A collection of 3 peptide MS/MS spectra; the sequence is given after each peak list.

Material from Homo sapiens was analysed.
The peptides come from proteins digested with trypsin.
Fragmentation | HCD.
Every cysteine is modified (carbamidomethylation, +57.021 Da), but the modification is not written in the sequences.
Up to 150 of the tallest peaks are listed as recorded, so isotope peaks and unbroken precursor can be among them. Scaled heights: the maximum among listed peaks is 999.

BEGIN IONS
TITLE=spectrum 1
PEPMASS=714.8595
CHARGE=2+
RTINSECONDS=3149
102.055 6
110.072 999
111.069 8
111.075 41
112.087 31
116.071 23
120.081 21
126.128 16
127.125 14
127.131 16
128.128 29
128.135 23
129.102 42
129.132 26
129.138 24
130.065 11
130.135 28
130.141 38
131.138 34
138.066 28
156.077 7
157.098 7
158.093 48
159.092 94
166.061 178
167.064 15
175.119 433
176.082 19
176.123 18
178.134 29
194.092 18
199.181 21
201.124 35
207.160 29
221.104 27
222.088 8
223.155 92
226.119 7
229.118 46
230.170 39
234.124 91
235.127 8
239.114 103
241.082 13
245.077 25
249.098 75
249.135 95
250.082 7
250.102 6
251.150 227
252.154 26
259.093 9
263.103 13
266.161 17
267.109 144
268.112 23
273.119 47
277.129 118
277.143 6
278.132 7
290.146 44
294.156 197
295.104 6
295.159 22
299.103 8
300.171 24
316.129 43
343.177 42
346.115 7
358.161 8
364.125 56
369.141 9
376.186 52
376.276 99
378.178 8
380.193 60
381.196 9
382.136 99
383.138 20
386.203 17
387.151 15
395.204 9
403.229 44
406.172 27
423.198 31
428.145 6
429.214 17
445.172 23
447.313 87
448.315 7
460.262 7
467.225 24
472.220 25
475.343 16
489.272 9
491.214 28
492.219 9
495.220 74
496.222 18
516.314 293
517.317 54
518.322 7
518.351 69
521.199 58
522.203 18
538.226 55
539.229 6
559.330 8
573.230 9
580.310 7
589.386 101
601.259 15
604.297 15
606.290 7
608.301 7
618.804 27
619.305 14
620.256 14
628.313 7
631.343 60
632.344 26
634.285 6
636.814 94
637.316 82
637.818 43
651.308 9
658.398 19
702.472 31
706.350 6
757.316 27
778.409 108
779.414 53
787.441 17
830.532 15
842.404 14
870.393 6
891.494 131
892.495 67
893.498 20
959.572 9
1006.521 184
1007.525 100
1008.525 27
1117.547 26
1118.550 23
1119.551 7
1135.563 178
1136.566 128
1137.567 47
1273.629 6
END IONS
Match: (carb)-IHEDIFDIIDR 99%
Peaks accounted for: y1 +R (175.119), y2 +D (290.146), y3 +I (403.229), y4 +I (516.314), y5 +D (631.343), y6 +F (778.409), y7 +I (891.494), y8 +D (1006.521), y9 +E (1135.563), y10++ +H (636.814), b1 +(carb)-I (157.098), b2 +H (294.156), b3 +E (423.198), b4 +D (538.226), b5 +I (651.308), y1-NH3 (158.093), y2-NH3 (273.119), y3-NH3 (386.203), y9-H2O (1117.547), b10-H2O++ (618.804), a1 (129.102), a2 (266.161), a3 (395.204), prec-NH3++ (706.350), internal-DI-CO (201.124), internal-DI (229.118), internal-HE-CO (239.114), internal-ED (245.077), internal-HE-H2O (249.098), internal-FD (263.103), internal-HE (267.109), internal-EDI (358.161), internal-HED-H2O (364.125), internal-DIF (376.186), internal-HED (382.136), internal-IFDI (489.272), internal-DIFD (491.214), internal-HEDI (495.220), immonium E (102.055), immonium H (110.072), immonium R-NH3 (112.087), immonium F (120.081), immonium H 13C (111.075), y1 13C (176.123), internal-HE-H2O 13C (250.102), internal-HE 13C (268.112), b2 13C (295.159), internal-HED 13C (383.138), internal-DIFD 13C (492.219), internal-HEDI 13C (496.222), y4 13C (517.317), y4 13C2 (518.322), b4 13C (539.229), b10-H2O++ 13C (619.305), y5 13C (632.344), y10++ 13C (637.316), y10++ 13C2 (637.818), y6 13C (779.414), y7 13C (892.495), y7 13C2 (893.498), y8 13C (1007.525), y8 13C2 (1008.525), y9-H2O 13C (1118.550), y9-H2O 13C2 (1119.551), y9 13C (1136.566), y9 13C2 (1137.567)

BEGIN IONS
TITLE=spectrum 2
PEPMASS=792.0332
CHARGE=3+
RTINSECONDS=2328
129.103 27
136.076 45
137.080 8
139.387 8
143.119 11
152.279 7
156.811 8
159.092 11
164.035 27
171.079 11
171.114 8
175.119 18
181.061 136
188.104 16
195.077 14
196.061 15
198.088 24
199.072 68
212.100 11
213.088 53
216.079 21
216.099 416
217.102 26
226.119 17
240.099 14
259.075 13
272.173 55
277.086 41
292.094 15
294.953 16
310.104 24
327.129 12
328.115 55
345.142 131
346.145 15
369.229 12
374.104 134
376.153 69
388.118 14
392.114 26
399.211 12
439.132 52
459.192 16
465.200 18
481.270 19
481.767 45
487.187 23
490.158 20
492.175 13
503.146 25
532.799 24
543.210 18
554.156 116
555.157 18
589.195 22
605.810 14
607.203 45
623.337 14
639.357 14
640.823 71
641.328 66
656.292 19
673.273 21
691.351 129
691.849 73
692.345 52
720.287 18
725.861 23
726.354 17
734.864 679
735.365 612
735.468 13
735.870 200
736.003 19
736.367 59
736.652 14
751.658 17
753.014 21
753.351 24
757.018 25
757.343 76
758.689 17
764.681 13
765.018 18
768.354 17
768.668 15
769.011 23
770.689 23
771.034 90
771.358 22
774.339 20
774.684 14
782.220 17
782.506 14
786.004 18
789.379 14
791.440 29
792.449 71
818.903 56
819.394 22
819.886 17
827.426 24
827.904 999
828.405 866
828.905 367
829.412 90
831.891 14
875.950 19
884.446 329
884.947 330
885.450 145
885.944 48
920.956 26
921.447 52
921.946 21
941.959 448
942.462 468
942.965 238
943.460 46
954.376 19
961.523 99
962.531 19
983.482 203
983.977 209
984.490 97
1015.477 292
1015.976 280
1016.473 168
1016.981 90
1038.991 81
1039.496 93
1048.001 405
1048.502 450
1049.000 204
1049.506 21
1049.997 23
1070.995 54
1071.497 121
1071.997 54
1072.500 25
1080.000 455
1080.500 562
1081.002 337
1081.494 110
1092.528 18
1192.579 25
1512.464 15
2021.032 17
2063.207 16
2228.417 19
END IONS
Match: SQEM(ox)DLWSTATYTSSQNRPR 99%
Peaks accounted for: y1 +R (175.119), y2 +P (272.173), y11++ (640.823), y12++ +T (691.351), y13++ +S (734.864), y14++ +W (827.904), y15++ +L (884.446), y16++ +D (941.959), y17++ +M(ox) (1015.477), y18++ +E (1080.000), b2 +SQ (216.099), b3 +E (345.142), b4 +M(ox) (492.175), b5 +D (607.203), b6 +L (720.287), y10-NH3 (1192.579), y13-H2O++ (725.861), y14-H2O++ (818.903), y14-NH3++ (819.394), y17-CH4SO++ (983.482), y18-CH4SO++ (1048.001), y18-H2O++ (1070.995), b2-H2O (198.088), b2-NH3 (199.072), b3-H2O (327.129), b3-NH3 (328.115), b5-CH4SO (543.210), b5-H2O (589.195), b6-CH4SO (656.292), a2 (188.104), internal-EM(ox)-H2O (259.075), internal-EM(ox) (277.086), internal-EM(ox)D-H2O (374.104), internal-M(ox)DL (376.153), internal-EM(ox)D (392.114), internal-QNR (399.211), immonium Y (136.076), immonium W (159.092), immonium Y 13C (137.080), b2 13C (217.102), b3 13C (346.145), y11++ 13C (641.328), y12++ 13C (691.849), y12++ 13C2 (692.345), y13++ 13C (735.365), y13++ 13C2 (735.870), y13++ 13C3 (736.367), y14++ 13C (828.405), y14++ 13C2 (828.905), y14++ 13C3 (829.412), y15++ 13C (884.947), y15++ 13C2 (885.450), y15++ 13C3 (885.944), y16++ 13C (942.462), y16++ 13C2 (942.965), y16++ 13C3 (943.460), y17-CH4SO++ 13C (983.977), y17++ 13C (1015.976), y17++ 13C2 (1016.473), y17++ 13C3 (1016.981), y18-CH4SO++ 13C (1048.502), y18-CH4SO++ 13C2 (1049.000), y18-CH4SO++ 13C3 (1049.506), y18-H2O++ 13C (1071.497), y18-H2O++ 13C2 (1071.997), y18-H2O++ 13C3 (1072.500), y18++ 13C (1080.500), y18++ 13C2 (1081.002)

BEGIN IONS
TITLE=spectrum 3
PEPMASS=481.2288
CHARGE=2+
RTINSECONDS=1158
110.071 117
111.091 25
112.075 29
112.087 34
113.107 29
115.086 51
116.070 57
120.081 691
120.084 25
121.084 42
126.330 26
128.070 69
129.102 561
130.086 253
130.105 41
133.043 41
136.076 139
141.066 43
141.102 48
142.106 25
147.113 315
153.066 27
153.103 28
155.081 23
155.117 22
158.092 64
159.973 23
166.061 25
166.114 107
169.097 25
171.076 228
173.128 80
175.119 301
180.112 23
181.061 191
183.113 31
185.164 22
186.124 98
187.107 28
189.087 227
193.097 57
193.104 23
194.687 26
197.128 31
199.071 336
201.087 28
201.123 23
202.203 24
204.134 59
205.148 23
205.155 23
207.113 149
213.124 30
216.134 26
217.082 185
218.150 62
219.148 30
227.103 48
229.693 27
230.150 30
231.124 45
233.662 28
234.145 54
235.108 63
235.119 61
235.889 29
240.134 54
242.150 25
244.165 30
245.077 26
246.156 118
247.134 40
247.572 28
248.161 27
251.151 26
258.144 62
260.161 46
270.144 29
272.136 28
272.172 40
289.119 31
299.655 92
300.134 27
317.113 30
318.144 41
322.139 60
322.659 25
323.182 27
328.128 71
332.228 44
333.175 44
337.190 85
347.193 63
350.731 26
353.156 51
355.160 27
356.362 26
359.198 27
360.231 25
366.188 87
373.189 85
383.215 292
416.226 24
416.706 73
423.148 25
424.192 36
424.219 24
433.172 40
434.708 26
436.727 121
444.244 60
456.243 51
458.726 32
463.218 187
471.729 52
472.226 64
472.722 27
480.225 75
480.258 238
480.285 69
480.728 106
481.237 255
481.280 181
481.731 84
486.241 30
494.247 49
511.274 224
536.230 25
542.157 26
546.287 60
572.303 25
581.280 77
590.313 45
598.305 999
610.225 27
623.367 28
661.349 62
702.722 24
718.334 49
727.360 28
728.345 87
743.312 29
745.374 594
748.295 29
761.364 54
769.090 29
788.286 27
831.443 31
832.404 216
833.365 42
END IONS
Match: (ac)-SSFSQHAR 99%
Peaks accounted for: y1 +R (175.119), y2 +A (246.156), y3 +H (383.215), y4 +Q (511.274), y5 +S (598.305), y5++ (299.655), y6 +F (745.374), y6++ (373.189), y7 +S (832.404), y7++ (416.706), b2 +(ac)-SS (217.082), y1-NH3 (158.092), y3-NH3 (366.188), y4-NH3 (494.247), y5-NH3 (581.280), y6-H2O (727.360), y6-NH3 (728.345), b2-H2O (199.071), b4-H2O (433.172), a2 (189.087), prec-H2O++ (472.226), internal-SF-CO (207.113), internal-SF (235.108), internal-SFS (322.139), internal-SQH (353.156), internal-SQHA (424.192), immonium H (110.071), immonium R-NH3 (112.087), immonium F (120.081), immonium F 13C (121.084)